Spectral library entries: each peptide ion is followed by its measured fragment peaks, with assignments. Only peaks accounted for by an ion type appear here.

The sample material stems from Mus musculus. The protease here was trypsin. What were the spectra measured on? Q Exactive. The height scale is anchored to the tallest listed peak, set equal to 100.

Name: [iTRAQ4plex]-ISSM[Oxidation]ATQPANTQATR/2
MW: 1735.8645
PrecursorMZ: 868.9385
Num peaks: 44
101.071 5 imm(Q)
145.109 62 whole tag
158.092 6 y1-NH3
169.097 7 internal PA
175.119 36 y1
216.098 8 internal NT
230.114 7 internal TQ
230.198 21 a1
258.193 28 b1
259.139 5 y2-NH3
276.166 8 y2
283.140 19 internal PAN
345.225 8 b2
347.204 9 y3
384.187 9 internal PANT
404.262 12 a3
414.248 16 b3-H2O
415.194 5 internal ANTQ
432.257 21 b3
475.262 9 y4
512.247 7 internal PANTQ
515.295 23 b4-CH4SO
561.283 7 b4-H2O
576.311 11 y5
579.293 21 b4
583.283 5 internal PANTQA
586.331 12 b5-CH4SO
650.331 11 b5
673.328 7 y6-NH3
690.352 7 y6
733.366 6 b6-H2O
761.393 9 y7
815.437 7 b7-CH4SO
841.420 17 y8-NH3
858.443 100 y8
879.438 5 b7
969.480 14 y9-NH3
986.499 27 y9
1070.531 5 y10-NH3
1087.550 32 y10
1158.585 25 y11
1241.622 15 y12-CH4SO
1328.659 12 y13-CH4SO
1415.687 37 y14-CH4SO
Conf.: 99%